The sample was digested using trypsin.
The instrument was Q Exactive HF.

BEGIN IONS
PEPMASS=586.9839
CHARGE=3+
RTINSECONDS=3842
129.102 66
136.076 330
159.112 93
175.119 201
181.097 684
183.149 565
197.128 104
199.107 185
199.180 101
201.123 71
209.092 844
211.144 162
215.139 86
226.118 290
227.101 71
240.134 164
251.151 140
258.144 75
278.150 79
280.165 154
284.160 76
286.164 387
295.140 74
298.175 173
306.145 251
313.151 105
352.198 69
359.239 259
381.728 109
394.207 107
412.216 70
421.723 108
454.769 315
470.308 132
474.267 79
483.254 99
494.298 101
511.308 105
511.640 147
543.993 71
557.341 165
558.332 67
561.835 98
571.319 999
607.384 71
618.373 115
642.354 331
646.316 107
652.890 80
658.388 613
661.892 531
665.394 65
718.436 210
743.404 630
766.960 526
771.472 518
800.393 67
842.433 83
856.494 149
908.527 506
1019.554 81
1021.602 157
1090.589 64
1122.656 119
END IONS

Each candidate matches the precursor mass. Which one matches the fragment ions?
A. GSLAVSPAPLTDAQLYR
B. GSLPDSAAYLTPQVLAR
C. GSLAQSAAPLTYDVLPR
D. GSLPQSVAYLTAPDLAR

D, GSLPQSVAYLTAPDLAR. How many b and y ions match? 2 for A, 3 for B, 2 for C and 12 for D.

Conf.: 0.99
Labelled peaks:
571.32 → y5
743.40 → y7
286.16 → y5(2+)
642.35 → y6
136.08 → immonium Y
359.24 → y3
175.12 → y1
298.18 → internal-SLP
240.13 → b3-H2O
280.17 → internal-SLP-H2O
856.49 → y8
646.32 → internal-PQSVAY
313.15 → internal-PQS
483.25 → b5
1019.55 → y9
474.27 → y4
258.14 → b3
295.14 → internal-PQS-H2O
412.22 → internal-PQSV
1090.59 → y10
Probable co-eluting peptide: EPPLSLTIHLTSPVVR/3 at m/z 587.01, with b2 227.10, y4 470.31, y5 557.34, y6 658.39, y7 771.47, y8 908.53, y10 1122.66